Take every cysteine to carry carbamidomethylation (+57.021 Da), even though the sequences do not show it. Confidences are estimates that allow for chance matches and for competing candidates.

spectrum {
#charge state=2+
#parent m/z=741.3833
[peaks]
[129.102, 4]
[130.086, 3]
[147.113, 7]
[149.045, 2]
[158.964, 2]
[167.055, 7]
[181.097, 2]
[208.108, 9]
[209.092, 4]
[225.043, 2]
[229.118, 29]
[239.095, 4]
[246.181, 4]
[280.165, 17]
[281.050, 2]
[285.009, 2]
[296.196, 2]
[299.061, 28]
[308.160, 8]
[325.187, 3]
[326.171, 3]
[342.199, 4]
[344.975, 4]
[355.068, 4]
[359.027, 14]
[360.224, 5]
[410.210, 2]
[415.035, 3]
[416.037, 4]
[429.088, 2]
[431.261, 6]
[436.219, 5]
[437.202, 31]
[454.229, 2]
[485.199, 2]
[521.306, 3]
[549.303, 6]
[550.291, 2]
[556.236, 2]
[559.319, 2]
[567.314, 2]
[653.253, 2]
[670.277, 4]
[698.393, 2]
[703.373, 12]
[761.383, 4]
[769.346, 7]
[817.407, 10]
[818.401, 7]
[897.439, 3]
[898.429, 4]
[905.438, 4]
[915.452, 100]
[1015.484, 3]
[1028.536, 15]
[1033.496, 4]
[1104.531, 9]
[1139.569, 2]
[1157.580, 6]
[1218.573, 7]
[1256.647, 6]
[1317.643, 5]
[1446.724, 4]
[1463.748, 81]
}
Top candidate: QPVELPDGSQANVK
Confidence: secure, 99%
Error: -0.1 ppm; Share of listed intensity explained: 60%; Backbone bonds with an ion: 11 of 13; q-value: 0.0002; Order not shown by the fragments: Q1-P2, G8-S9
Matched peaks: 147.113: y1, 246.181: y2, 360.224: y3, 431.261: y4, 559.319: y5, 703.373: y7, 818.401: y8, 915.452: y9, 1028.536: y10, 1157.580: y11, 1256.647: y12, 325.187: b3, 454.229: b4, 567.314: b5, 129.102: y1-H2O, 130.086: y1-NH3, 897.439: y9-H2O, 898.429: y9-NH3, 1139.569: y11-H2O, 208.108: b2-H2O, 209.092: b2-NH3, 308.160: b3-NH3, 436.219: b4-H2O, 437.202: b4-NH3, 549.303: b5-H2O, 550.291: b5-NH3, 761.383: b7-H2O, 905.438: b9-H2O, 1033.496: b10-H2O, 1104.531: b11-H2O, 1218.573: b12-H2O, 1317.643: b13-H2O, 229.118: int. VE, 326.171: int. PVE, 485.199: int. PDGSQ, 556.236: int. PDGSQA

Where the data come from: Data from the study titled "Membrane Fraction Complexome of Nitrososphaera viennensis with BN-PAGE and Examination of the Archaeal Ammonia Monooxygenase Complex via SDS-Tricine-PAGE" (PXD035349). Species sampled: Nitrososphaera viennensis EN76. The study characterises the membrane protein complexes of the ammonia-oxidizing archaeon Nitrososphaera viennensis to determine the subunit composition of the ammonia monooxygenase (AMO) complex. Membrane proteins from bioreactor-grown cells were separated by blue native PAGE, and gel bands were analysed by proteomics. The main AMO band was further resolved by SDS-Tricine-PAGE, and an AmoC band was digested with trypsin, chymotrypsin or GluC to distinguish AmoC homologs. Conditions of this sample: strain: EN76; material: membrane fraction; medium: freshwater medium with ammonium chloride and pyruvate; setting: continuous bioreactor culture; extract: n-dodecyl-beta-D-maltoside solubilised membrane proteins, gel bands. Enzymatic digestion was performed using trypsin. Spectrometer: Q Exactive HF. Multiply charged fragments may be listed at their singly charged m/z, since the data were charge-deconvoluted.